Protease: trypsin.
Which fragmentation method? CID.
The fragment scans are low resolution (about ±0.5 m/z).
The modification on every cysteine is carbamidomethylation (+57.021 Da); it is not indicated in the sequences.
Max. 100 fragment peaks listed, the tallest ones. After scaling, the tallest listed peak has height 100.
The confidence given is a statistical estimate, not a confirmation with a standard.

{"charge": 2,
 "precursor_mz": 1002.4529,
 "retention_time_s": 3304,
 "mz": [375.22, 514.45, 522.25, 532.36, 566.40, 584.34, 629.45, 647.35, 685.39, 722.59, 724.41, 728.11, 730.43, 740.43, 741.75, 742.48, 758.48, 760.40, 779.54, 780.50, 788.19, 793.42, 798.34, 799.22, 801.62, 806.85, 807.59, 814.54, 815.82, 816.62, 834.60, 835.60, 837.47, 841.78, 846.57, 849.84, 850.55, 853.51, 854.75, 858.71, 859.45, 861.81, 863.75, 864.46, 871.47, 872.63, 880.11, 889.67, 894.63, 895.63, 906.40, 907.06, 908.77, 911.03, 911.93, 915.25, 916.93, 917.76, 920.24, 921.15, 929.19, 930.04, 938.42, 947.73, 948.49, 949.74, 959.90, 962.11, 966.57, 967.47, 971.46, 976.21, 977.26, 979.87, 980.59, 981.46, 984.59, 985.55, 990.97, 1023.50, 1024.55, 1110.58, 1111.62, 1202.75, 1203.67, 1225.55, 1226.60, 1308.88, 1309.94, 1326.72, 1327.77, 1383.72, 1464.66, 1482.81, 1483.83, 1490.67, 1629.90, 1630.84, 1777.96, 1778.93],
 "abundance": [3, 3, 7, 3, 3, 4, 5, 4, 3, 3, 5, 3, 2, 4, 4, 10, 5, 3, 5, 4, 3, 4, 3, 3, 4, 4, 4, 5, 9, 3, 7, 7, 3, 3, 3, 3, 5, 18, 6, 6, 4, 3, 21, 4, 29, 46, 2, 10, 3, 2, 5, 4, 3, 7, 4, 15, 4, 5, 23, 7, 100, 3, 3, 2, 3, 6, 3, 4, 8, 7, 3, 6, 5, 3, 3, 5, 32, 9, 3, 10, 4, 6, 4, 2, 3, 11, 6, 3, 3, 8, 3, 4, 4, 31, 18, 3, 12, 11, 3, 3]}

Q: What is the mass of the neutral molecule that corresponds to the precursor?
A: 2002.891 Da, calculated as (m/z − 1.00728) × 2.

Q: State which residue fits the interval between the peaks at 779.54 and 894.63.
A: Gap 115.09: aspartate (D), residue mass 115.03.

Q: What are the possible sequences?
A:
  LIGDDEHGWSDTGVFNIE: very high

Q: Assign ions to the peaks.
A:
y3	375.22
b5	514.45
y4	522.25
y7	779.54
b15++	815.82
b8	837.47
b16++	872.63
y16++	889.67
y8	894.63
b17-H2O++	920.24
b17++	929.19
y9	981.46
b9	1023.50
b9 M+1	1024.55
b10	1110.58
b10 M+1	1111.62
b11	1225.55
b11 M+1	1226.60
b12	1326.72
b12 M+1	1327.77
b13	1383.72
b14-H2O	1464.66
b14	1482.81
b14 M+1	1483.83
y13	1490.67
b15	1629.90
b15 M+1	1630.84
y16	1777.96
y16 M+1	1778.93

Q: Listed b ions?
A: b5, b8, b9, b10, b11, b12, b13, b14, b15, b16 and b17.